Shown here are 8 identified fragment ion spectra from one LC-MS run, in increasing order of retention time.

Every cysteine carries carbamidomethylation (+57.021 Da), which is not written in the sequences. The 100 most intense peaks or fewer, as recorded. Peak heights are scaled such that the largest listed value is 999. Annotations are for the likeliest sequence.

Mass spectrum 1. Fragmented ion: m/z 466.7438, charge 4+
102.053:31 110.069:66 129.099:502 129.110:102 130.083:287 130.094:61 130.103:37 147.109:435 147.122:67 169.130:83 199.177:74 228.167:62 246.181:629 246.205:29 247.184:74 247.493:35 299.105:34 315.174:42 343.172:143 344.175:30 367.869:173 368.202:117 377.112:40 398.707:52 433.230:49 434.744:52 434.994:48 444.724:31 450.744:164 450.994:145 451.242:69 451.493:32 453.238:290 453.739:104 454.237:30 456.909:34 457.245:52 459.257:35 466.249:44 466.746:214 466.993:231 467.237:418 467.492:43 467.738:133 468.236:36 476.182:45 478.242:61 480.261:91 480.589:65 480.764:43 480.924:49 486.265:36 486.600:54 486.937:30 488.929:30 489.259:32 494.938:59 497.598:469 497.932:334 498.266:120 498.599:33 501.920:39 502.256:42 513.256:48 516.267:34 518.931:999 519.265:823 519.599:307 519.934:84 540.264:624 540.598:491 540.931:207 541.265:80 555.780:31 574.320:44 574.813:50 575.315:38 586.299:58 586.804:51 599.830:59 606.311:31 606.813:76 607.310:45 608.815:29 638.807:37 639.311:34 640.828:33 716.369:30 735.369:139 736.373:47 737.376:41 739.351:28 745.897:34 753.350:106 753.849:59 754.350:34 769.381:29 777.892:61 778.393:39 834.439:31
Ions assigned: 735.369 y6, 834.439 y7, 398.707 b6++, 608.815 b10++, 753.350 b12++, 457.245 y8-H2O++, 466.746 parent++++, 110.069 imm H, 466.993 parent++++ isotope, 736.373 y6 isotope, 737.376 y6 2nd isotope, 753.849 b12++ isotope, 754.350 b12++ 2nd isotope
ID: REERPQHPVSCEVIK (prob. 90%)
Modified residues: only the fixed ones
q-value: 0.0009
Taxon: Homo sapiens
Measured neutral mass: 1862.946 Da

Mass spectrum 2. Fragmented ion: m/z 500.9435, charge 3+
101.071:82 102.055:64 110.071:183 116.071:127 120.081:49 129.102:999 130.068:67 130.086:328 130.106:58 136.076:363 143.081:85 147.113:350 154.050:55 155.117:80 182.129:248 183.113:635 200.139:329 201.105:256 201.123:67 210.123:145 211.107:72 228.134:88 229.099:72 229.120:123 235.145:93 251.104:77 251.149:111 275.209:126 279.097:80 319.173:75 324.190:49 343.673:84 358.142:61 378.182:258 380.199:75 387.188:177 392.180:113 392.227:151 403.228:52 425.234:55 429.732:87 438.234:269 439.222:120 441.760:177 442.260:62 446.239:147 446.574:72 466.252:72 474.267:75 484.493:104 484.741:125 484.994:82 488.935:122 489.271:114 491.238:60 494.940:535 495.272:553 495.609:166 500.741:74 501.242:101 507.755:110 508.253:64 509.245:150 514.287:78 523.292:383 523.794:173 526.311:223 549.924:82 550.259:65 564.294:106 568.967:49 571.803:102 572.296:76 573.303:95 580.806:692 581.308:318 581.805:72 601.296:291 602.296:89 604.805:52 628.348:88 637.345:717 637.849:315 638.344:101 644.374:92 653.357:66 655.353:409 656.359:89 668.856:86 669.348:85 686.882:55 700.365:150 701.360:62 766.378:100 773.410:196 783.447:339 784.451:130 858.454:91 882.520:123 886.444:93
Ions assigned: 147.113 y1, 275.209 y2, 235.145 y4++, 526.311 y5, 655.353 y6, 783.447 y7, 392.227 y7++, 882.520 y8, 441.760 y8++, 523.292 y9++, 580.806 y10++, 637.345 y11++, 425.234 y11+++, 686.882 y12++, 228.134 b2, 129.102 y1-H2O, 130.086 y1-NH3, 319.173 y6-H2O++, 514.287 y9-H2O++, 571.803 y10-H2O++, 572.296 y10-NH3++, 628.348 y11-H2O++, 210.123 b2-H2O, 211.107 b2-NH3, 324.190 b3-NH3, 438.234 b4-H2O, 439.222 b4-NH3, 601.296 b5-H2O, 700.365 b6-H2O, 604.805 b11-H2O++, 668.856 b12-H2O++, 669.348 b12-NH3++, 101.071 a1, 200.139 a2, 494.940 parent-H2O+++, 495.272 parent-NH3+++, 201.123 LD-CO internal, 229.120 LD internal, 251.104 DY-CO internal, 279.097 DY internal, 392.180 LDY internal, 102.055 imm E, 110.071 imm H, 136.076 imm Y, 130.106 y1-H2O isotope, 442.260 y8++ isotope, 495.609 parent-NH3+++ isotope, 523.794 y9++ isotope, 581.308 y10++ isotope, 581.805 y10++ 2nd isotope, 602.296 b5-H2O isotope, 637.849 y11++ isotope, 656.359 y6 isotope, 784.451 y7 isotope
ID: QVLDYVKEGGHKK (prob. 99%)
Modified residues: none
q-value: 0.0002
Taxon: Homo sapiens
Measured neutral mass: 1499.809 Da

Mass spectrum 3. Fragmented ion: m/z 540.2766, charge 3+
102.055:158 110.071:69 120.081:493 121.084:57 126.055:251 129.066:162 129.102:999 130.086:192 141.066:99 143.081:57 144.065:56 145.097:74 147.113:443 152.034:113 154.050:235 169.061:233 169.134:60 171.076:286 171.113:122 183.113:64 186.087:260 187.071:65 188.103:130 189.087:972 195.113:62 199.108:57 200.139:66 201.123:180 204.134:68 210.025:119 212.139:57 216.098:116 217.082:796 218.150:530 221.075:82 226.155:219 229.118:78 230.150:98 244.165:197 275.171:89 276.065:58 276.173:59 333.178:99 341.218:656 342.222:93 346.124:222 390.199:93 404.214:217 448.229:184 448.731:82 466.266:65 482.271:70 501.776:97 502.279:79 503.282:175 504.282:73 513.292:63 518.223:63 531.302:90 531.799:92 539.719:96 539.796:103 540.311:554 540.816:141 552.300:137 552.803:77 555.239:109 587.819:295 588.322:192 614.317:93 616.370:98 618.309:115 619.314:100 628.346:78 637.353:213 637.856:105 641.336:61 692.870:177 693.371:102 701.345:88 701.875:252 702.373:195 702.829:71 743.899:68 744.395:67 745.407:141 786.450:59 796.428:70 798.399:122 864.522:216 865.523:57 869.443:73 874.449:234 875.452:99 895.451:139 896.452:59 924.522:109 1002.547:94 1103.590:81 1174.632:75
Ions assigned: 147.113 y1, 218.150 y2, 333.178 y3, 404.214 y4, 503.282 y5, 616.370 y6, 745.407 y7, 874.449 y8, 1002.547 y9, 501.776 y9++, 1103.590 y10, 552.300 y10++, 1174.632 y11, 587.819 y11++, 637.353 y12++, 701.875 y13++, 217.082 b2, 346.124 b3, 701.345 b13++, 129.102 y1-H2O, 130.086 y1-NH3, 200.139 y2-H2O, 201.123 y2-NH3, 628.346 y12-H2O++, 692.870 y13-H2O++, 189.087 a2, 171.113 VA internal, 187.071 AD internal, 212.139 TK-H2O internal, 229.118 EV internal, 230.150 TK internal, 102.055 imm E, 502.279 y9++ isotope, 504.282 y5 isotope, 552.803 y10++ isotope, 588.322 y11++ isotope, 637.856 y12++ isotope, 693.371 y13-H2O++ isotope, 702.373 y13++ isotope, 875.452 y8 isotope
ID: SEEVATKEELVADAK (prob. 99%)
Modified residues: none
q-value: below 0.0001
Taxon: Homo sapiens
Measured neutral mass: 1617.808 Da

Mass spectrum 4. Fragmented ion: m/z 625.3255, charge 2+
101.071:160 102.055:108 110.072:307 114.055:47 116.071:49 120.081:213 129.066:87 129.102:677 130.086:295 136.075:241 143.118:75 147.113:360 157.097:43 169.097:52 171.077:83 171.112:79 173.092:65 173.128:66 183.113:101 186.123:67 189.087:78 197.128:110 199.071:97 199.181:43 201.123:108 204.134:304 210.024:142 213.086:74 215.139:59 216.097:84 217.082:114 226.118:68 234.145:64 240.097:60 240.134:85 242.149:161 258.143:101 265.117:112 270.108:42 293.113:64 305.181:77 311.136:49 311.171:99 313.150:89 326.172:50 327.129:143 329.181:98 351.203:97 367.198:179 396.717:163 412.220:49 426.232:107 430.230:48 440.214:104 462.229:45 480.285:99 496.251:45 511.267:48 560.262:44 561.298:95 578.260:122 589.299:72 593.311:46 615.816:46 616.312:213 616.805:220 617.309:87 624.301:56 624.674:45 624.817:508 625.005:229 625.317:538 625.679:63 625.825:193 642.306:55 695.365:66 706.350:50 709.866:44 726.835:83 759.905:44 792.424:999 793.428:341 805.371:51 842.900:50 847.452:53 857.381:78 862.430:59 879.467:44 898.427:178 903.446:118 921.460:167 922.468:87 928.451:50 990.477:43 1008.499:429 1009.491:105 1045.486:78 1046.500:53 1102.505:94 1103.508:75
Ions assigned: 147.113 y1, 204.134 y2, 367.198 y3, 480.285 y4, 695.365 y6, 792.424 y7, 396.717 y7++, 921.460 y8, 1008.499 y9, 561.298 y10++, 129.066 b2, 242.149 b3, 329.181 b4, 642.306 b7, 129.102 y1-H2O, 130.086 y1-NH3, 186.123 y2-H2O, 903.446 y8-H2O, 990.477 y9-H2O, 311.171 b4-H2O, 440.214 b5-H2O, 101.071 a2, 616.312 parent-H2O++, 616.805 parent-NH3++, 143.118 GL-CO internal, 171.112 GL internal, 173.128 LS-CO internal, 183.113 LS-H2O internal, 189.087 SE-CO internal, 199.071 SE-H2O internal, 201.123 LS internal, 216.097 SQ internal, 217.082 SE internal, 240.134 GLS-H2O internal, 258.143 GLS internal, 313.150 PSQ internal, 426.232 PSQL internal, 589.299 PSQLY internal, 102.055 imm E, 136.075 imm Y, 617.309 parent-NH3++ isotope, 793.428 y7 isotope, 922.468 y8 isotope
ID: AGLSEPSQLYGK (prob. 99%)
Modified residues: none
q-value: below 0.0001
Taxon: Homo sapiens
Measured neutral mass: 1248.636 Da

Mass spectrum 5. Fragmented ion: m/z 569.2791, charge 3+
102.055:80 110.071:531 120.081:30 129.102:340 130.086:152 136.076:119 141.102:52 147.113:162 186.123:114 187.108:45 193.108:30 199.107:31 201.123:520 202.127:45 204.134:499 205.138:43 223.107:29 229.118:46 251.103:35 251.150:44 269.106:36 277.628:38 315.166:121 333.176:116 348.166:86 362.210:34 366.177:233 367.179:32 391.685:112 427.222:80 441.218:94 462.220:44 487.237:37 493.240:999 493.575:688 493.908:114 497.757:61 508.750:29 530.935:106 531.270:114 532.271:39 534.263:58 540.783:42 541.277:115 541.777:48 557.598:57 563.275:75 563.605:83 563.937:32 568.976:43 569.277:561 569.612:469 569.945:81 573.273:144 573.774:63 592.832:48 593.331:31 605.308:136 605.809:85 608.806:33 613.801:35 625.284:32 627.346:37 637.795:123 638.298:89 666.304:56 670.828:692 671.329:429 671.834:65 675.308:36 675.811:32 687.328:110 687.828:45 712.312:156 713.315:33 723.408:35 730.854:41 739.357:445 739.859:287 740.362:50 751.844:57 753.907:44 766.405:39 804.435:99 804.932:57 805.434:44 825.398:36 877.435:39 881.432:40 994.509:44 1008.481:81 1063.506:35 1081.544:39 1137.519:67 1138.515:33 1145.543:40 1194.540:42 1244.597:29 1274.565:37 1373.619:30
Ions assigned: 147.113 y1, 204.134 y2, 333.176 y3, 462.220 y4, 625.284 y5, 712.312 y6, 825.398 y7, 540.783 y9++, 605.308 y10++, 670.828 y11++, 739.357 y12++, 493.240 y12+++, 530.935 y13+++, 229.118 b2, 366.177 b3, 391.685 b6++, 881.432 b7, 441.218 b7++, 994.509 b8, 497.757 b8++, 1081.544 b9, 541.277 b9++, 1244.597 b10, 687.328 b11++, 751.844 b12++, 129.102 y1-H2O, 130.086 y1-NH3, 186.123 y2-H2O, 187.108 y2-NH3, 315.166 y3-H2O, 730.854 y12-NH3++, 348.166 b3-H2O, 613.801 b10-H2O++, 201.123 a2, 563.275 parent-H2O+++, 569.277 parent+++, 223.107 SY-CO internal, 251.103 SY internal, 251.150 LH internal, 269.106 HM internal, 102.055 imm E, 110.071 imm H, 136.076 imm Y, 202.127 a2 isotope, 205.138 y2 isotope, 367.179 b3 isotope, 493.575 y12+++ isotope, 493.908 y12+++ 2nd isotope, 531.270 y13+++ isotope, 541.777 b9++ isotope, 563.605 parent-H2O+++ isotope, 563.937 parent-H2O+++ 2nd isotope, 569.612 parent+++ isotope, 569.945 parent+++ 2nd isotope, 605.809 y10++ isotope, 671.329 y11++ isotope, 671.834 y11++ 2nd isotope, 687.828 b11++ isotope, 713.315 y6 isotope, 739.859 y12++ isotope, 740.362 y12++ 2nd isotope
ID: DLHMERVISYEEGK (prob. 99%)
Modified residues: none
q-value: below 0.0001
Taxon: Homo sapiens
Measured neutral mass: 1704.815 Da

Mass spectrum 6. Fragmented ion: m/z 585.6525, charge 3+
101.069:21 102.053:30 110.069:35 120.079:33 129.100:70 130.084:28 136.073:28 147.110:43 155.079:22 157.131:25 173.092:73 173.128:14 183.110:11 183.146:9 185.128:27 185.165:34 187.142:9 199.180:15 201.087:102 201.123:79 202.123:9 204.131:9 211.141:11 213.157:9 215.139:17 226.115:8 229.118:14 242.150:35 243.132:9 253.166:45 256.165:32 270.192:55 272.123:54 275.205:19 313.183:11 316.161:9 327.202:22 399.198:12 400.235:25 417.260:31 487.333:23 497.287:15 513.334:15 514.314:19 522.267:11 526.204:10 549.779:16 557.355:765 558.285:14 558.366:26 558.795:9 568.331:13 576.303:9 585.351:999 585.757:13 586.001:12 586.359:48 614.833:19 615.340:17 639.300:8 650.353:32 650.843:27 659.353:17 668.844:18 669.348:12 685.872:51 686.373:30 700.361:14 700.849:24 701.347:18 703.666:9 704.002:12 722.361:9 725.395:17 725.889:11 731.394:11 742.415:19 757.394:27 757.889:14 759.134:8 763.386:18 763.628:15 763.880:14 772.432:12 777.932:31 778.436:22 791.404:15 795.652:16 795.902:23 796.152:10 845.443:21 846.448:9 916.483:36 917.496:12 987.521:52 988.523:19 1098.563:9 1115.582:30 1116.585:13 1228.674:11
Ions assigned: 147.110 y1, 487.333 y4, 731.394 y6, 845.443 y7, 916.483 y8, 987.521 y9, 1115.582 y10, 558.285 y10++, 1228.674 y11, 614.833 y11++, 650.353 y12++, 685.872 y13++, 742.415 y14++, 777.932 y15++, 201.087 b2, 272.123 b3, 130.084 y1-NH3, 201.123 y2-NH3, 1098.563 y10-NH3, 549.779 y10-NH3++, 795.902 b16-H2O++, 173.092 a2, 256.165 ALA internal, 313.183 ALQ internal, 327.202 ALAA internal, 101.069 imm Q, 102.053 imm E, 615.340 y11++ isotope, 686.373 y13++ isotope, 778.436 y15++ isotope, 846.448 y7 isotope, 988.523 y9 isotope, 1116.585 y10 isotope
ID: AEALAALQAANEDLRAK (prob. 99%)
Modified residues: none
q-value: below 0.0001
Taxon: Homo sapiens
Measured neutral mass: 1753.936 Da

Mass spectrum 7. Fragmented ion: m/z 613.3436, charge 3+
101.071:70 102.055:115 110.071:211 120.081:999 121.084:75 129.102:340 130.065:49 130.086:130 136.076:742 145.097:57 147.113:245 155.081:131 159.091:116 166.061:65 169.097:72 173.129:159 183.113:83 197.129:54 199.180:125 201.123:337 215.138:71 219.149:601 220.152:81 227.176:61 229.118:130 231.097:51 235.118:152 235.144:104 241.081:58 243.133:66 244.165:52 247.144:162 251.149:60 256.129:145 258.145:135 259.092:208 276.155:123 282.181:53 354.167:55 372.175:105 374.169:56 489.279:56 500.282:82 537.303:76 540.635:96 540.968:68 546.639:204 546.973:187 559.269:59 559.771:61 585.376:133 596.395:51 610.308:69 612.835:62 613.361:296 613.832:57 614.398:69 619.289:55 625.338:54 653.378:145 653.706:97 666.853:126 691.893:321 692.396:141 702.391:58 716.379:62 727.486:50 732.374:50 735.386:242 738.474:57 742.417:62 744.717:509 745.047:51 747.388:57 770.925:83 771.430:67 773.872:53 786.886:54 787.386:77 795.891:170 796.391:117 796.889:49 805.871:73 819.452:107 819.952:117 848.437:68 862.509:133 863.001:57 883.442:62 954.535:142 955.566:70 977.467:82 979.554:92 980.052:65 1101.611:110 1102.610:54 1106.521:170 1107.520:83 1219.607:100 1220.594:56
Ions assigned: 147.113 y1, 596.395 y5, 954.535 y9, 1101.611 y10, 691.893 y13++, 742.417 y14++, 770.925 y15++, 819.452 y16++, 546.639 y16+++, 201.123 b2, 129.102 y1-H2O, 130.086 y1-NH3, 183.113 b2-H2O, 173.129 a2, 256.129 PGT internal, 282.181 PAL internal, 537.303 PGTPAL internal, 102.055 imm E, 110.071 imm H, 120.081 imm F, 121.084 imm F isotope, 546.973 y16+++ isotope, 692.396 y13++ isotope, 771.430 y15++ isotope, 819.952 y16++ isotope, 1102.610 y10 isotope
ID: LSPGTPALFSEAAAHLKK (prob. 99%)
Modified residues: none
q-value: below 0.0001
Taxon: Homo sapiens
Measured neutral mass: 1837.009 Da

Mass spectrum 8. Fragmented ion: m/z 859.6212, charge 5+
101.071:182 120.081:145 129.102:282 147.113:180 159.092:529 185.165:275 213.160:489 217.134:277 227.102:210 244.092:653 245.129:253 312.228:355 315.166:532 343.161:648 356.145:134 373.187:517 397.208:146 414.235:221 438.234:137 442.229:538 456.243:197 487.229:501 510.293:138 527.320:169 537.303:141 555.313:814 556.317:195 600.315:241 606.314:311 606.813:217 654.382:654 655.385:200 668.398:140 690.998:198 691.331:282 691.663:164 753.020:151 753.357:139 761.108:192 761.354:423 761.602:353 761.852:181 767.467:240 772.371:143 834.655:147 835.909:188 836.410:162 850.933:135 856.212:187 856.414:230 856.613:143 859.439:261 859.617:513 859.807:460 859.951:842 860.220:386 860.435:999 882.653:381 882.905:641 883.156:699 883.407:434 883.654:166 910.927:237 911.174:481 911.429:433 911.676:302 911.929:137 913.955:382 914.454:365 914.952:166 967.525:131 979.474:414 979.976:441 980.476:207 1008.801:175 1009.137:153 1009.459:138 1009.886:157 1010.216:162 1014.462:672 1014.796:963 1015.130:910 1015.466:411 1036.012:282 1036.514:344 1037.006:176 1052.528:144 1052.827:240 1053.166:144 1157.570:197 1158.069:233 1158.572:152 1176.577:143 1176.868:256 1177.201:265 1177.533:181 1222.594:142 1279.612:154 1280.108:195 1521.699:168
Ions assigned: 147.113 y1, 606.314 y9++, 835.909 y13++, 913.955 y15++, 979.474 y16++, 1036.012 y17++, 1157.570 y19++, 1279.612 y21++, 1014.462 y25+++, 244.092 b3, 343.161 b4, 442.229 b5, 555.313 b6, 654.382 b7, 767.467 b8, 129.102 y1-H2O, 537.303 b6-H2O, 101.071 a2, 315.166 a4, 414.235 a5, 527.320 a6, 856.212 parent-NH3^5, 859.617 parent^5, 312.228 VVL internal, 356.145 PEE internal, 373.187 PFQ internal, 487.229 PFQN internal, 120.081 imm F, 159.092 imm W, 556.317 b6 isotope, 606.813 y9++ isotope, 655.385 b7 isotope, 836.410 y13++ isotope, 856.414 parent-NH3^5 isotope, 856.613 parent-NH3^5 2nd isotope, 914.454 y15++ isotope, 914.952 y15++ 2nd isotope, 979.976 y16++ isotope, 980.476 y16++ 2nd isotope, 1014.796 y25+++ isotope, 1015.130 y25+++ 2nd isotope, 1015.466 y25+++ 3rd isotope, 1036.514 y17++ isotope, 1158.069 y19++ isotope, 1158.572 y19++ 2nd isotope, 1280.108 y21++ isotope
ID: AGDVVLVIPFQNPEEQDEGWLMGVKESDWNQHKELEK (prob. 99%)
Modified residues: none
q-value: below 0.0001
Taxon: Homo sapiens
Measured neutral mass: 4293.070 Da

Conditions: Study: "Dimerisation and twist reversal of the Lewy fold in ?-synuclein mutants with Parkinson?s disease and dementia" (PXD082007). Derived from Homo sapiens. Conditions of this sample: material: brain; extract: sarkosyl-insoluble fraction; clinical group: Parkinson's disease; method: label-free LC-MS/MS, Q Exactive Plus. Peptides were produced with trypsin as the protease. Frag. method: HCD.